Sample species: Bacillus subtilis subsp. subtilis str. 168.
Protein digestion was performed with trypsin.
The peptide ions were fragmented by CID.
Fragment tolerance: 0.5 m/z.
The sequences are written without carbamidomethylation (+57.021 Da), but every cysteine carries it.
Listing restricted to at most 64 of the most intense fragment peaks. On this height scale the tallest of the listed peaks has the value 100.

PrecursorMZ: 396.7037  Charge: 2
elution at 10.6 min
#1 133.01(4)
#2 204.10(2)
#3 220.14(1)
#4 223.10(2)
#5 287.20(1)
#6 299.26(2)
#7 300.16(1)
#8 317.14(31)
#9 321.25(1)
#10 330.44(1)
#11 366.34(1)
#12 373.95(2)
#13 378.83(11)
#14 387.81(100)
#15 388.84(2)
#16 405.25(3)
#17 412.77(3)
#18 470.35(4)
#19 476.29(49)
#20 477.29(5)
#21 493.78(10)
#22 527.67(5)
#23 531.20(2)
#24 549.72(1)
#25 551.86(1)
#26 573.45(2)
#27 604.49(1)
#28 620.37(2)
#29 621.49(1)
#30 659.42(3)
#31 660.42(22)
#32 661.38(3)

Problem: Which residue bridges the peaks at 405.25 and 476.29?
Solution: Between the peaks lies a gap of 71.04, matching alanine (A), for which the residue mass is 71.04.

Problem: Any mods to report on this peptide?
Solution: No, nothing to report.

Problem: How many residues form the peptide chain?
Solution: Residue count: 7.

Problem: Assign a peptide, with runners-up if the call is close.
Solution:
  RTFAPSN - confident, 98%

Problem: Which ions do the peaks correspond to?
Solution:
- y(1), 133.01
- y(3), 317.14
- b(3), 405.25
- b(4), 476.29
- b(6), 660.42
- parent-H2O²⁺, 387.81
- b(4) 13C, 477.29
- b(6) 13C, 661.38

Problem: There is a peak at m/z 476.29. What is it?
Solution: The identity of the m/z 476.29 peak is b(4): the first 4 residues (RTFA), charge 1+.

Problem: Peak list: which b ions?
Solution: b3, b4 and b6.

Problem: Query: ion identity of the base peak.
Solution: That's parent-H2O²⁺ at m/z 387.81, in other words the whole peptide after loss of water.